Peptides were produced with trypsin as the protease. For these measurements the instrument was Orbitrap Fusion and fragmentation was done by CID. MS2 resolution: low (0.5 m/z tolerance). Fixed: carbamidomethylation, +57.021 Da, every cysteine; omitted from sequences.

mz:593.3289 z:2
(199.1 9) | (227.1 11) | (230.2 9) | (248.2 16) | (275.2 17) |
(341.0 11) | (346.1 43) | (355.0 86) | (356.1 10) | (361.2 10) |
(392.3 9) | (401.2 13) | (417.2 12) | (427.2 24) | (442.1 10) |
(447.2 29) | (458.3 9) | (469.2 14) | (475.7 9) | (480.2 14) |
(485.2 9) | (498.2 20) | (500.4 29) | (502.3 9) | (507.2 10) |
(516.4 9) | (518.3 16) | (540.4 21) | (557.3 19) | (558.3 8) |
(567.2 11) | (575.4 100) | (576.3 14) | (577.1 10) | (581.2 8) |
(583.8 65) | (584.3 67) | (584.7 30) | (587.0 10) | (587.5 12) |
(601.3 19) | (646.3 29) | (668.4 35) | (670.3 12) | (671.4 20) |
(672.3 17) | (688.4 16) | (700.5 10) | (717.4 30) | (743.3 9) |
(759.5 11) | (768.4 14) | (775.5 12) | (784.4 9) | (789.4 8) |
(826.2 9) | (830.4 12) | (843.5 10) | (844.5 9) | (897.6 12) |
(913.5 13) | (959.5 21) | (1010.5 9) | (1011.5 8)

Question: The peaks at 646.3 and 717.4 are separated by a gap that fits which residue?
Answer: Spacing 71.1 -> alanine (A), residue mass 71.0.

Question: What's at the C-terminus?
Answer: R, that is, arginine.

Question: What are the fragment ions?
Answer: 518.3: y4; 646.3: y5; 717.4: y6; 830.4: y7; 959.5: y8; 227.1: b2; 469.2: b4; 540.4: b5; 668.4: b6; 199.1: a2; 584.3: prec-H2O++

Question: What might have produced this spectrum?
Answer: LLELAQQQSR
Confidence in the match: 0.99

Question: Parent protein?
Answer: Myosin motor domain-containing protein (AB1Y20_021642, A0AB34JL79), residues 990 to 999.